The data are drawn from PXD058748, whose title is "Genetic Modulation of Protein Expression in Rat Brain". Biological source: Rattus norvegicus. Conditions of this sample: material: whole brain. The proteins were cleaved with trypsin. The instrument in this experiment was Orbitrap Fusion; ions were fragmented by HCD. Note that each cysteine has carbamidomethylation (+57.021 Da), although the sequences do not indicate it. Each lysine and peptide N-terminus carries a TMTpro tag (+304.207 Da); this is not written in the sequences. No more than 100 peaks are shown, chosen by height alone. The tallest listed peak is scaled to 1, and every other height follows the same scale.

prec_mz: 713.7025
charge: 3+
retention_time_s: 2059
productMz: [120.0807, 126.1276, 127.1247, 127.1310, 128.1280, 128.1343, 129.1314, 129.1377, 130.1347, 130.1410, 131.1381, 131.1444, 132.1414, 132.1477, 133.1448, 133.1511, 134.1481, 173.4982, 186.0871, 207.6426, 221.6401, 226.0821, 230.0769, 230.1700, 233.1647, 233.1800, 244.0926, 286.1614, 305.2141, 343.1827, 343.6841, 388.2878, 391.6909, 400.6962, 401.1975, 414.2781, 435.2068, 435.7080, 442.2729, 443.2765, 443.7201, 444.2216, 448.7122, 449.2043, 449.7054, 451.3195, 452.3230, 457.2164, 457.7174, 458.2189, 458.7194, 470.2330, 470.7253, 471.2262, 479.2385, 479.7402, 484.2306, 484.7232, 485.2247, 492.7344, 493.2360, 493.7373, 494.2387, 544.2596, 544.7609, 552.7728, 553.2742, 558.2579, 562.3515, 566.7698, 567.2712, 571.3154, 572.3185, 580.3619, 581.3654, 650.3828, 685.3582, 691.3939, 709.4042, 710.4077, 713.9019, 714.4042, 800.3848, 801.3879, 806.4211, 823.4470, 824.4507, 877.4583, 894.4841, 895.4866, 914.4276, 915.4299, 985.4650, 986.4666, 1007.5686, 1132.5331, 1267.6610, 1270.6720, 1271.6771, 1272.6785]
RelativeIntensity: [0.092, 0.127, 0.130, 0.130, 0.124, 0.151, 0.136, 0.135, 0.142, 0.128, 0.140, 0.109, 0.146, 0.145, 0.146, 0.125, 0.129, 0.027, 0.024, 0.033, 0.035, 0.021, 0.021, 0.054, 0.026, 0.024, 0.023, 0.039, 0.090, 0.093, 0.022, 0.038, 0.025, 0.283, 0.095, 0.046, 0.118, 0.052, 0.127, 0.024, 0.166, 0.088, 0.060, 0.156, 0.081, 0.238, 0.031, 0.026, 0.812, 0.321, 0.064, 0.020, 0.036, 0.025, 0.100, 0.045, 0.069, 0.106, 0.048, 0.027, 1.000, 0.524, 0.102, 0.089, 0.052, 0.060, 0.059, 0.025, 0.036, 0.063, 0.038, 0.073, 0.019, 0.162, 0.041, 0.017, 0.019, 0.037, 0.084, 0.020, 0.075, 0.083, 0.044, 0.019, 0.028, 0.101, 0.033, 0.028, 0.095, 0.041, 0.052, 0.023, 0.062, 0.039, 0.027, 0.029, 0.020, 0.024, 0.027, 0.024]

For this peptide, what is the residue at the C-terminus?
Lysine (K)

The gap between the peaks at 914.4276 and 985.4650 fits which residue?
Difference 71.0374, in line with alanine (A) (residue mass 71.0371).

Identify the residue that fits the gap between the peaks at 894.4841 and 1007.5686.
The gap comes to 113.0845. The residue that fits is leucine or isoleucine (L/I), residue mass 113.0841.

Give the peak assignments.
[(451.32, "y(1)"), (580.36, "y(2)"), (709.40, "y(3)"), (823.45, "y(4)"), (894.48, "y(5)"), (1007.57, "y(6)"), (442.27, "b(1)"), (221.64, "b(1)(2+)"), (571.32, "b(2)"), (286.16, "b(2)(2+)"), (685.36, "b(3)"), (343.18, "b(3)(2+)"), (800.38, "b(4)"), (400.70, "b(4)(2+)"), (914.43, "b(5)"), (457.72, "b(5)(2+)"), (985.47, "b(6)"), (493.24, "b(6)(2+)"), (1132.53, "b(7)"), (566.77, "b(7)(2+)"), (562.35, "y(2)-H2O"), (691.39, "y(3)-H2O"), (806.42, "y(4)-NH3"), (877.46, "y(5)-NH3"), (391.69, "b(4)-H2O(2+)"), (448.71, "b(5)-H2O(2+)"), (449.20, "b(5)-NH3(2+)"), (484.23, "b(6)-H2O(2+)"), (484.72, "b(6)-NH3(2+)"), (558.26, "b(7)-NH3(2+)"), (414.28, "a(1)"), (186.09, "int. NA"), (226.08, "int. EN-H2O"), (230.08, "int. ND"), (244.09, "int. EN"), (120.08, "imm. F"), (305.21, "whole tag"), (126.13, "reporter"), (127.12, "reporter"), (127.13, "reporter"), (128.13, "reporter"), (128.13, "reporter"), (129.13, "reporter"), (129.14, "reporter"), (130.13, "reporter"), (130.14, "reporter"), (131.14, "reporter"), (131.14, "reporter"), (132.14, "reporter"), (132.15, "reporter"), (133.14, "reporter"), (133.15, "reporter"), (134.15, "reporter"), (343.68, "b(3)(2+) iso1"), (401.20, "b(4)(2+) iso1"), (443.28, "b(1) iso1"), (449.71, "b(5)-NH3(2+) iso1"), (452.32, "y(1) iso1"), (458.22, "b(5)(2+) iso1"), (458.72, "b(5)(2+) iso2"), (485.22, "b(6)-NH3(2+) iso1"), (493.74, "b(6)(2+) iso1"), (494.24, "b(6)(2+) iso2"), (567.27, "b(7)(2+) iso1"), (572.32, "b(2) iso1"), (581.37, "y(2) iso1"), (710.41, "y(3) iso1"), (801.39, "b(4) iso1"), (824.45, "y(4) iso1"), (895.49, "y(5) iso1"), (915.43, "b(5) iso1"), (986.47, "b(6) iso1")]

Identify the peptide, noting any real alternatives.
HENDNAFLANEEK - 99%

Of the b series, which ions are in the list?
b1, b2, b3, b4, b5, b6 and b7.

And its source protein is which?
Sacsin (Sacs, D4A1D3), residues 4031 to 4043.